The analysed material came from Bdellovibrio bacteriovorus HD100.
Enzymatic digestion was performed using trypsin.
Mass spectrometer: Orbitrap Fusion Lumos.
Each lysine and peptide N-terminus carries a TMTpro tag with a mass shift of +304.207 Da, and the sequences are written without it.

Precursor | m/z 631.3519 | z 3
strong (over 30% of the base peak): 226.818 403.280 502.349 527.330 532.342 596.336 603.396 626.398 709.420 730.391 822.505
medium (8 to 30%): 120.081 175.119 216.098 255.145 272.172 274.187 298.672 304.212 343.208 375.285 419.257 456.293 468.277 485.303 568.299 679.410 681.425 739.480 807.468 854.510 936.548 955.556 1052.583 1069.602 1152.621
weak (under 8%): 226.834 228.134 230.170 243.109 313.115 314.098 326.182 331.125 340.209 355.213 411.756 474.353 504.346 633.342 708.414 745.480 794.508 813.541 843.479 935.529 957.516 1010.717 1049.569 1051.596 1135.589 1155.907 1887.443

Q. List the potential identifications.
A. NLFQQNIPLMDVR (0.99)

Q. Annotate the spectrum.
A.
120.081 → imm F
175.119 → y1
274.187 → y2
419.257 → b1
504.346 → a2
532.342 → b2
633.342 → y5
679.410 → b3
730.391 → y6
807.468 → b4
843.479 → y7
935.529 → b5
957.516 → y8
1049.569 → b6
Likely co-fragmented peptide: YQLLNTDLVAIAPR, charge 3, m/z 631.04; its peaks: y2 272.172, y3 343.208, y4 456.293, y5 527.330, b2 596.336, y6 626.398, b3 709.420, y7 739.480, b4 822.505, y8 854.510, b5 936.548, y9 955.556, y10 1069.602, b7 1152.621